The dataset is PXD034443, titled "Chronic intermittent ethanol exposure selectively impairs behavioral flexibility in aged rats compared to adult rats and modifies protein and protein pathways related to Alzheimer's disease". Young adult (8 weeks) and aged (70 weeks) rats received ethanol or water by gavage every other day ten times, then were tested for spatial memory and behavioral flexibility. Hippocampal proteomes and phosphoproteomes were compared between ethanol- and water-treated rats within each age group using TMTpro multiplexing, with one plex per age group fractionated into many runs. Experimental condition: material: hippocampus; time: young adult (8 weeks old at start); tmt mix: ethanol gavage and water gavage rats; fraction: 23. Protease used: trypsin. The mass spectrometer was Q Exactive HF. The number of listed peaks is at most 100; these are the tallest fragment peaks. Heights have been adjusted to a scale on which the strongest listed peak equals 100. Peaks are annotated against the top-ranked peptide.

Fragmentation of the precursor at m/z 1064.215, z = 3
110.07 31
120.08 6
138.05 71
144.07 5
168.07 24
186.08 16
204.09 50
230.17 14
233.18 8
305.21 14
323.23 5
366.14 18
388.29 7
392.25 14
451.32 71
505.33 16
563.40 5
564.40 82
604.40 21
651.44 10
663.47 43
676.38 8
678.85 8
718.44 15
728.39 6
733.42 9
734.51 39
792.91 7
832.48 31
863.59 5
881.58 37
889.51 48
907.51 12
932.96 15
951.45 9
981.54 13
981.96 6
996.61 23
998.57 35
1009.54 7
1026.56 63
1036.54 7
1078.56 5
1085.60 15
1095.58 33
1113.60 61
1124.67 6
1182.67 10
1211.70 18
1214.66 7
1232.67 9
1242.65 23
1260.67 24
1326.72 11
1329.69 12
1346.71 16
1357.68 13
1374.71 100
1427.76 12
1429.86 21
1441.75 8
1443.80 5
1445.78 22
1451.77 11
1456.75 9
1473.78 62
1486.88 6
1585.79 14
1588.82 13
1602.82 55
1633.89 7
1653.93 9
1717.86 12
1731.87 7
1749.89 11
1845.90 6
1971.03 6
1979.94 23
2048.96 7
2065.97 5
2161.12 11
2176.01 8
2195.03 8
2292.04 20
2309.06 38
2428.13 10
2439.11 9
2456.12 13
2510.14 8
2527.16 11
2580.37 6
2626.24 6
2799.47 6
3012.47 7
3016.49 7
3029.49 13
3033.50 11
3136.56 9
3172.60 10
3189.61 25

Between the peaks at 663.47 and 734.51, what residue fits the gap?
gap=71.04; residue=alanine (A); residue mass=71.04

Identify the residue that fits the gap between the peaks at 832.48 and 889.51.
Spacing 57.03 -> glycine (G), residue mass 57.02.

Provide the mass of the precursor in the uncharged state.
From (m/z − 1.00728) × 3 we get 3189.623 Da.

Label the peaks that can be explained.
{"110.07": "imm. H", "120.08": "imm. F", "305.21": "cleaved tag", "392.25": "b1", "451.32": "y1", "505.33": "b2", "564.40": "y2", "604.40": "b3", "663.47": "y3", "678.85": "b10-H2O 2+", "718.44": "b4", "728.39": "b11-H2O 2+", "734.51": "y4", "792.91": "b12-H2O 2+", "832.48": "b5", "881.58": "y5", "889.51": "b6", "932.96": "b14 2+", "981.96": "b15-NH3 2+", "996.61": "y6", "998.57": "a7", "1009.54": "b7-NH3", "1026.56": "b7", "1085.60": "a8", "1095.58": "b8-H2O", "1113.60": "b8", "1124.67": "y7", "1211.70": "y8", "1232.67": "a9", "1242.65": "b9-H2O", "1260.67": "b9", "1326.72": "y9", "1346.71": "a10", "1357.68": "b10-NH3", "1374.71": "b10", "1441.75": "y10", "1445.78": "a11", "1456.75": "b11-NH3", "1473.78": "b11", "1585.79": "b12-NH3", "1588.82": "y11", "1602.82": "b12", "1717.86": "y12", "1731.87": "b13-H2O", "1749.89": "b13", "1979.94": "b15", "2048.96": "b16-H2O", "2195.03": "b17", "2292.04": "b18-H2O", "2439.11": "b19-H2O", "2510.14": "b20-H2O"}

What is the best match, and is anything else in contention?
[TMTpro]-SIVNNGHSFNVEFDDSQDFAVLK[TMTpro]
Confidence: 99%
Close rivals: none

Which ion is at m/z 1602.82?
You are looking at b12 at m/z 1602.82, which corresponds to the first 12 residues (SIVNNGHSFNVE), charge 1+.

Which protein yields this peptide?
Carbonic anhydrase 2 (Ca2, P27139), residues 58 to 80.

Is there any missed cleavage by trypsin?
No, none.